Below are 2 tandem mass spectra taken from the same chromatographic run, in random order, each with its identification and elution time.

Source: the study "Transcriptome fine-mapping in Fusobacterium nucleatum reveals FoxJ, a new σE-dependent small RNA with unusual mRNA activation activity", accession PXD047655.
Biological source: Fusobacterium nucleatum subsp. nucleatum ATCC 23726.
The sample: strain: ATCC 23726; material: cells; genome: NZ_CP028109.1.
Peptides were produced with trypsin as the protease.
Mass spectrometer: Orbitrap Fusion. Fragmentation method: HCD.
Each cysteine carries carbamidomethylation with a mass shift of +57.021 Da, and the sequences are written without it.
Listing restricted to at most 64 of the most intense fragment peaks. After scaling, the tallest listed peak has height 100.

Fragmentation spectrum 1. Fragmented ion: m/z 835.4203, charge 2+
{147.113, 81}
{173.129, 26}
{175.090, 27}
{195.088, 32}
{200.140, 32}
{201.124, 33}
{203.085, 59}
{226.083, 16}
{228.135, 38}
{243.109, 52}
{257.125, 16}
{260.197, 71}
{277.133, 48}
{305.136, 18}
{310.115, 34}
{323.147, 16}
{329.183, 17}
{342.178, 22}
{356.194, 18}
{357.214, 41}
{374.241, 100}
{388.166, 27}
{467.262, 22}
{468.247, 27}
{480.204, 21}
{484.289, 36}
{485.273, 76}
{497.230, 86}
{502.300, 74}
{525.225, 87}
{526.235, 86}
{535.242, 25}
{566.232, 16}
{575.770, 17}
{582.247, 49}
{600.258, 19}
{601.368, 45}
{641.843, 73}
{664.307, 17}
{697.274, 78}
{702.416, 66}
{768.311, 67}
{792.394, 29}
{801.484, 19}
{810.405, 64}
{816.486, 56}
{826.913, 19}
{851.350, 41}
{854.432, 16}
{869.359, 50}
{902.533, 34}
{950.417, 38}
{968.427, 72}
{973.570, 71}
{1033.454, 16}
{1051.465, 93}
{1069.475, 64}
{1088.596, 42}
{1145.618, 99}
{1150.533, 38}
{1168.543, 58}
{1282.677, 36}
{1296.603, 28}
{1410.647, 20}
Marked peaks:
147.113	y1 +K
260.197	y2 +L
374.241	y3 +N
502.300	y4 +Q
601.368	y5 +V
702.416	y6 +T
801.484	y7 +V
902.533	y8 +T
973.570	y9 +A
1088.596	y10 +N[+0.9840]
1145.618	y11 +G
1282.677	y12 +H
641.843	y12(2+)
203.085	b2 +MA
388.166	b4 +GQ
525.225	b5 +H
582.247	b6 +G
697.274	b7 +N[+0.9840]
768.311	b8 +A
869.359	b9 +T
968.427	b10 +V
1069.475	b11 +T
535.242	b11(2+)
1168.543	b12 +V
1296.603	b13 +Q
1410.647	b14 +N
357.214	y3-NH3
484.289	y4-H2O
485.273	y4-NH3
851.350	b9-H2O
950.417	b10-H2O
1051.465	b11-H2O
526.235	b11-H2O(2+)
1150.533	b12-H2O
575.770	b12-H2O(2+)
175.090	a2
497.230	a5
826.913	prec-NH3(2+)
173.129	int(TV-CO)
195.088	int(HG)
200.140	int(VQ-CO)
201.124	int(TV)
228.135	int(VQ)
243.109	int(QN)
257.125	int(AGQ)
310.115	int(HGN[+0.9840])
323.147	int(GQH)
329.183	int(TVQ)
342.178	int(VQN)
356.194	int(QNL)
Top candidate: MAGQHGN[+0.9840]ATVTVQNLK
Assignment confidence: 0.99
Elution time: 55.4 minutes

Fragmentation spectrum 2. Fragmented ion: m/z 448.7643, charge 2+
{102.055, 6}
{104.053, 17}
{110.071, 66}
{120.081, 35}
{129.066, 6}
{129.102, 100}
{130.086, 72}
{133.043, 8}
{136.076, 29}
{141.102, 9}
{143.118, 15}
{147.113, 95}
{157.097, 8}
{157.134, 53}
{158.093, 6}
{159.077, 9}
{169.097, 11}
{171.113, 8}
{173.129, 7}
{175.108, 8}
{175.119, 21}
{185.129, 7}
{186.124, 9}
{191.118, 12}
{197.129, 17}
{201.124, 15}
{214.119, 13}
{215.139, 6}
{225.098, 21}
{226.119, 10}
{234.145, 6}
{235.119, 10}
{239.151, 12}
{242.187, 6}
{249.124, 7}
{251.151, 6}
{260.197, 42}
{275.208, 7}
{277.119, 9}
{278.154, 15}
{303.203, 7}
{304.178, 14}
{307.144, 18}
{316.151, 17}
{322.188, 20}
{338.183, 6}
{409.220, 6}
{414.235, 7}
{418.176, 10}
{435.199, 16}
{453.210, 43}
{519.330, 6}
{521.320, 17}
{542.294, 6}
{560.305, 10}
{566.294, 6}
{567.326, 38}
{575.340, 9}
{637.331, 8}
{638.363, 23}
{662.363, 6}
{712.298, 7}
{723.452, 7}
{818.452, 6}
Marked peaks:
147.113	y1 +K
260.197	y2 +I
575.340	y5 +SLD
185.129	b2 +AL
322.188	b3 +H
409.220	b4 +S
637.331	b6 +LD
129.102	y1-H2O
130.086	y1-NH3
242.187	y2-H2O
304.178	b3-H2O
157.134	a2
316.151	int(SLD)
338.183	int(LHS)
453.210	int(HSLD)
110.071	imm(H)
Top candidate: ALHSLDIK
Assignment confidence: 0.95
Elution time: 48.0 minutes